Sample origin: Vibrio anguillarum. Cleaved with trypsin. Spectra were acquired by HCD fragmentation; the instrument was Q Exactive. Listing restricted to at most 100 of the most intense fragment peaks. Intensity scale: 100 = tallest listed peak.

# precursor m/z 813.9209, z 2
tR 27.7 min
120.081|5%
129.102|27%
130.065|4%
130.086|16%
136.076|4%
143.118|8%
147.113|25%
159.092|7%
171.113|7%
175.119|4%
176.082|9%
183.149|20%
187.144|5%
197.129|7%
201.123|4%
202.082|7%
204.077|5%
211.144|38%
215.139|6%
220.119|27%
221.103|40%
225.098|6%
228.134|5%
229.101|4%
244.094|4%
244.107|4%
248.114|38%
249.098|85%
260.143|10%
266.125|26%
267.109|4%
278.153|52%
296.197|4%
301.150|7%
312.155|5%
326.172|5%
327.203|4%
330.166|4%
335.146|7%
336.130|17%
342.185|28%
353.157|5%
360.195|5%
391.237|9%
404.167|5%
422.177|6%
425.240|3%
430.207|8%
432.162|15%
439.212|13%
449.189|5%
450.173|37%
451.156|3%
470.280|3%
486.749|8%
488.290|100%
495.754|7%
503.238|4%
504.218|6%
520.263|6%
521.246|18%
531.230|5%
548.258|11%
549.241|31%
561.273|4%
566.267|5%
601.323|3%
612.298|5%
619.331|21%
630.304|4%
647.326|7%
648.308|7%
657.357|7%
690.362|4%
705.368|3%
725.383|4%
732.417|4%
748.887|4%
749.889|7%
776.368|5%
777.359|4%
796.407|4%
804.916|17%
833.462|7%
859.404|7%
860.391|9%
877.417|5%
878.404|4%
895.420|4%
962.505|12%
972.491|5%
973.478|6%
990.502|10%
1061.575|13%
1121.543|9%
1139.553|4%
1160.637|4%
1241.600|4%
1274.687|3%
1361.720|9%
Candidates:
1. QHSNVVETIMPLMK (99%)
Modified residues: none
Error: +0.2 ppm
Share of listed intensity explained: 72%
Backbone bonds with an ion: 13 of 13
Observed mass: 1625.827 Da
Order not shown by the fragments: none
Annotation: y4 488.290, b2-NH3 249.098, y2 278.153, b2-H2O 248.114, PL internal 211.144, b4-NH3 450.173, b5-NH3 549.241, IMP internal 342.185, y1-H2O 129.102, b2 266.125, y1 147.113, y5 619.331, PL-CO internal 183.149, parent-H2O(2+) 804.916, b3-NH3 336.130, y1-NH3 130.086, y9 1061.575, b8-H2O(2+) 439.212, y8 962.505, b5-H2O 548.258, b9-H2O 990.502, y2-H2O 260.143, b10-H2O 1121.543, y12 1361.720, y3 391.237, b6-NH3 648.308, b9-H2O(2+) 495.754, y7 833.462, TI-H2O internal 197.129, b3-H2O 335.146, SN internal 202.082, y13(2+) 749.889, SNV internal 301.150, b6-H2O 647.326, TI internal 215.139, HS internal 225.098, b7-H2O 776.368, b5 566.267, b4-H2O 449.189, b3 353.157, b8-H2O 877.417, VET-H2O internal 312.155, TI-CO internal 187.144, VET internal 330.166, y6 732.417, b10-H2O(2+) 561.273, b8-NH3 878.404, b7-NH3 777.359, MP internal 229.101, y10 1160.637, b8 895.420, b10 1139.553, y4-H2O 470.280, y11 1274.687